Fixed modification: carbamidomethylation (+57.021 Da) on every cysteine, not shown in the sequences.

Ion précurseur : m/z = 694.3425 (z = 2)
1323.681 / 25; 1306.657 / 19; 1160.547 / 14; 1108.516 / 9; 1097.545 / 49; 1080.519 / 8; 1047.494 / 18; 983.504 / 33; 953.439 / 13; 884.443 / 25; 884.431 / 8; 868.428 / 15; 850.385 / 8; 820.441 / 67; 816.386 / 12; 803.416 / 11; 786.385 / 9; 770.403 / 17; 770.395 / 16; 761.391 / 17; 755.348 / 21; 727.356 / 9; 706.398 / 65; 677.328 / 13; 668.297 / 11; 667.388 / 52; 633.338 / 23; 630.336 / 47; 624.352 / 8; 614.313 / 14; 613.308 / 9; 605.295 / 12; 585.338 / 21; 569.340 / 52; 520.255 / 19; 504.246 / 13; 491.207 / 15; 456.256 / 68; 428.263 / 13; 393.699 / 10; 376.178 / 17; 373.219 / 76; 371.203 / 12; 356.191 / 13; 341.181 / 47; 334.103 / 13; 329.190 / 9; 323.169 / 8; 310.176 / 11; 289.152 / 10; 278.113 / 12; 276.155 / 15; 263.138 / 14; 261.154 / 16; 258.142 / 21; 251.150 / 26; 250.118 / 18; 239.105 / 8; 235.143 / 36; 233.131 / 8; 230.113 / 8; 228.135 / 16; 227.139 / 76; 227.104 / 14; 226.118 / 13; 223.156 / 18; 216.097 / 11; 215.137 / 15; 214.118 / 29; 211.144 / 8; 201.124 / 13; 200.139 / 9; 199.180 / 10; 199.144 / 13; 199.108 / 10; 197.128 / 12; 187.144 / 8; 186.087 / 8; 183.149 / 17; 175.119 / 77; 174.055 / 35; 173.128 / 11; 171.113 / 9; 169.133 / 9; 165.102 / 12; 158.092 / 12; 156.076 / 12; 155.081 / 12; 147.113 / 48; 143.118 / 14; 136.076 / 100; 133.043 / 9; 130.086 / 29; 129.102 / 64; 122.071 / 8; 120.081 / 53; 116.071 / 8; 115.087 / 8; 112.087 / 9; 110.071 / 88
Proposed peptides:
1. [+27.9949]-VVNYNHLM[+15.9949]PTR - very likely, 85%
Mods: formylation on the N-terminus and oxidation on M8
Formula: C60H94N18O18S
Precursor mass error: -0.7 ppm
Cleavages seen: 8 of 10
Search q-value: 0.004
Fragment annotation: 175.119: y(1) | 373.219: y(3) | 520.255: y(4) | 633.338: y(5) | 770.395: y(6) | 884.443: y(7) | 1047.494: y(8) | 227.139: b(2) | 341.181: b(3) | 504.246: b(4) | 755.348: b(6) | 868.428: b(7) | 158.092: y(1)-NH3 | 356.191: y(3)-NH3 | 456.256: y(4)-CH4SO | 569.340: y(5)-CH4SO | 706.398: y(6)-CH4SO | 820.441: y(7)-CH4SO | 983.504: y(8)-CH4SO | 1097.545: y(9)-CH4SO | 323.169: b(3)-H2O | 199.144: a(2) | 727.356: a(6) | 110.071: immonium H | 112.087: immonium R-NH3 | 136.076: immonium Y

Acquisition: Species in the dataset: Spodoptera frugiperda and Trichoplusia ni. Sample details: strain: Sf21; material: cells; extract: tryptic peptides, high pH reversed-phase prefractionated; method: MaxQuant Andromeda peak list, HCD FTMS. The protease used was trypsin. Fragment m/z values are singly charged equivalents where a charge could be assigned, and as recorded otherwise.